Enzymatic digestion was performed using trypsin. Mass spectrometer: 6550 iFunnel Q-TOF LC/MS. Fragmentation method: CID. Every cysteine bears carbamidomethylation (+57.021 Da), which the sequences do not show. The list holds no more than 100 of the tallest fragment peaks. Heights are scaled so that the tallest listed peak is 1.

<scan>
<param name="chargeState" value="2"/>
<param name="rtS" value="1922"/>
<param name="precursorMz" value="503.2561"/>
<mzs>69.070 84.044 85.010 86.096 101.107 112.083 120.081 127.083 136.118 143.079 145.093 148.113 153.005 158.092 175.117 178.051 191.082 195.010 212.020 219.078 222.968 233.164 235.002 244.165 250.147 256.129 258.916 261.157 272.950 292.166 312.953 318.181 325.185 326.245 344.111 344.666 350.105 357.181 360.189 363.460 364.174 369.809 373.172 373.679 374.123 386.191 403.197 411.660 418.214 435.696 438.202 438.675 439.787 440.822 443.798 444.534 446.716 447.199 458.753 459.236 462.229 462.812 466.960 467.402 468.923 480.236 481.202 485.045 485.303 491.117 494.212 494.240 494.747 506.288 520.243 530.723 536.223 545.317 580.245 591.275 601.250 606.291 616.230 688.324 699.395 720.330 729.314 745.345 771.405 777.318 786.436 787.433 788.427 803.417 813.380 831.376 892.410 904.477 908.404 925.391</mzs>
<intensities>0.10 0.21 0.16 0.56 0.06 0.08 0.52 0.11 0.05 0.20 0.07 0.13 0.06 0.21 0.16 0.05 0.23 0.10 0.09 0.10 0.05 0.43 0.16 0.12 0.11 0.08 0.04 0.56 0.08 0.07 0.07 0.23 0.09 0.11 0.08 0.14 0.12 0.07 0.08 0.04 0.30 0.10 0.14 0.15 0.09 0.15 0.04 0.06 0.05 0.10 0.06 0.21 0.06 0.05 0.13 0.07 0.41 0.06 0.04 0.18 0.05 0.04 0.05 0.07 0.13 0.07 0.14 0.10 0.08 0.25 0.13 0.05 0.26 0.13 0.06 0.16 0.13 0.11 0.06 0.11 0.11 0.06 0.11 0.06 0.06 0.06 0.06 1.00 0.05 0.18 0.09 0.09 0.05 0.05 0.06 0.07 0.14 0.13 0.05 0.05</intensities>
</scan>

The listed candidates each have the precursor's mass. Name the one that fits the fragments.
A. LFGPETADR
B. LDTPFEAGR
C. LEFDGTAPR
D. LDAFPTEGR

Selected: A, LFGPETADR.

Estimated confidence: confident
Marked peaks: 84.044 immonium E-H2O | 86.096 immonium L/I | 120.081 immonium F | 158.092 y1-NH3 | 175.117 y1 | 233.164 a2 | 261.157 b2 | 318.181 b3 | 344.666 y6++ | 364.174 y7-H2O++ | 373.172 y7++ | 438.202 y8-NH3++ | 446.716 y8++ | 462.229 y4 | 494.240 precursor-H2O++ | 494.747 precursor-NH3++ | 591.275 y5 | 688.324 y6 | 745.345 y7 | 813.380 b8-H2O | 831.376 b8 | 892.410 y8